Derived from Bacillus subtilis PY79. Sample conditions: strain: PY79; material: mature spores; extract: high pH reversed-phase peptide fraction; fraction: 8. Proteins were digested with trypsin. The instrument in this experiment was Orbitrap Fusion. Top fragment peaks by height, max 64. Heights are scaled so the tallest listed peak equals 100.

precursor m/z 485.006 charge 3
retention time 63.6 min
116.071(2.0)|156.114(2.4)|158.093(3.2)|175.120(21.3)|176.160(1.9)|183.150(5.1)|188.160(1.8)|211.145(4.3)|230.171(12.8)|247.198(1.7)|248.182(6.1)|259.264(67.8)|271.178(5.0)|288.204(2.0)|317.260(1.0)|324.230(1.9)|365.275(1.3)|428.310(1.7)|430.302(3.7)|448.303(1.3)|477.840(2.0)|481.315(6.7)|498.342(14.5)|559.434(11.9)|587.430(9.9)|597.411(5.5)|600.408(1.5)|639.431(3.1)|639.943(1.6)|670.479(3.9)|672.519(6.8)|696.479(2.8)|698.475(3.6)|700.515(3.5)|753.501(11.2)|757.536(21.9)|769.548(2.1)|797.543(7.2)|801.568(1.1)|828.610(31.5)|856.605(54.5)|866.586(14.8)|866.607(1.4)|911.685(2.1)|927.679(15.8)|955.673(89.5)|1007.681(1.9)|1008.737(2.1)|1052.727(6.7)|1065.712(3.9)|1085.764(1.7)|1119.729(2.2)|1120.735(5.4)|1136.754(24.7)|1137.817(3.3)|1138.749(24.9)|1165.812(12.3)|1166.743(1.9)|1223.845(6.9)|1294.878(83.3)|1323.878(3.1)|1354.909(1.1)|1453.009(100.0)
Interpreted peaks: 158.09 is y(1)-NH3 | 175.12 is y(1) | 183.15 is int. PI-CO | 211.15 is int. PI | 230.17 is whole tag | 271.18 is y(2)-NH3 | 288.20 is y(2) | 324.23 is int. PIL | 481.32 is y(4)-NH3 | 498.34 is y(4) | 559.43 is a(1) | 587.43 is b(1) | 597.41 is y(5) | 672.52 is a(2) | 696.48 is y(6) | 700.52 is b(2) | 753.50 is y(7) | 757.54 is b(3) | 828.61 is a(4) | 856.61 is b(4) | 866.59 is y(8) | 927.68 is a(5) | 955.67 is b(5) | 1052.73 is b(6) | 1137.82 is a(7) | 1165.81 is b(7) | 1453.01 is prec
Matches:
1. [+229.1629]-K[+229.1629]LGVVPILR | 99%
PTMs: a TMT 6/10/11-plex tag on the N-terminus and a TMT 6/10/11-plex tag on K1
Elemental formula: C63[13C]8H127N15[15N]2O14
Backbone bonds with an ion: 8 of 8
Protein: Uracil phosphoribosyltransferase (upp, P39149)
Species: Bacillus subtilis
Observed mass: 1451.996 Da
Order not shown by the fragments: none